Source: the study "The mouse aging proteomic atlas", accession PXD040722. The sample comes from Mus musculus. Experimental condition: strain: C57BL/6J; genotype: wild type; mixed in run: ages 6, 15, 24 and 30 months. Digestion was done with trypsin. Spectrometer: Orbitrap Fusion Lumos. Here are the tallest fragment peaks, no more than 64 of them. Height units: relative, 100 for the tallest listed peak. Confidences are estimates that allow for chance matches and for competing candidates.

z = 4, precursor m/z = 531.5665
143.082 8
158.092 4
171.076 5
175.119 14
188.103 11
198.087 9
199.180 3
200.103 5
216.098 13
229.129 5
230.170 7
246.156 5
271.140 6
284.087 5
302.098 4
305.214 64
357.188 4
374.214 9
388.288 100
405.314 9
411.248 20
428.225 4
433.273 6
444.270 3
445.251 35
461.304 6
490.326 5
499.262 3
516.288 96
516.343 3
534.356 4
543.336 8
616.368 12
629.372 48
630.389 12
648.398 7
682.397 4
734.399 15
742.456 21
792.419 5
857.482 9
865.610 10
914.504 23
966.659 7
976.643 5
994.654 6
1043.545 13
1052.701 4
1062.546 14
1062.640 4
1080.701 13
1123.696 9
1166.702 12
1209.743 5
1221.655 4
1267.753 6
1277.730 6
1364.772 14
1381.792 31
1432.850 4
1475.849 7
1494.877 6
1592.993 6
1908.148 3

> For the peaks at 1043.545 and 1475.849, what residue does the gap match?
Gap of 432.304 observed, consistent with residue mass 432.302 for lysine (K) with a TMTpro tag.

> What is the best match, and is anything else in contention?
NTK(tmtpro)K(tmtpro)EGDLLAAQAR
P(correct): 0.99

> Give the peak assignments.
175.119 -> y1, 246.156 -> y2, 374.214 -> y3, 445.251 -> y4, 516.288 -> y5, 629.372 -> y6, 742.456 -> y7, 857.482 -> y8, 914.504 -> y9, 1043.545 -> y10, 1475.849 -> y11, 1908.148 -> y12, 216.098 -> b2, 648.398 -> b3, 1080.701 -> b4, 1209.743 -> b5, 1381.792 -> b7, 1494.877 -> b8, 158.092 -> y1-NH3, 229.129 -> y2-NH3, 357.188 -> y3-NH3, 428.225 -> y4-NH3, 499.262 -> y5-NH3, 198.087 -> b2-H2O, 630.389 -> b3-H2O, 1364.772 -> b7-NH3, 682.397 -> b7-H2O^2, 188.103 -> a2, 1052.701 -> a4, 143.082 -> internal AA, 200.103 -> internal AQ, 271.140 -> internal AAQ, 284.087 -> internal EGD-H2O, 302.098 -> internal EGD, 516.343 -> internal TK(tmtpro)-H2O, 534.356 -> internal TK(tmtpro), 734.399 -> internal K(tmtpro)EGD, 865.610 -> internal K(tmtpro)K(tmtpro), 966.659 -> internal TK(tmtpro)K(tmtpro), 976.643 -> internal K(tmtpro)K(tmtpro)E-H2O, 994.654 -> internal K(tmtpro)K(tmtpro)E, 305.214 -> whole tag

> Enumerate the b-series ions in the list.
b2, b3, b4, b5, b7 and b8.

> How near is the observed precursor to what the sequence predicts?
Theory gives m/z 531.5662; the error is then +0.6 ppm.

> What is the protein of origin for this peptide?
Prelamin-A/C (Lmna, P48678), residues 120 to 133.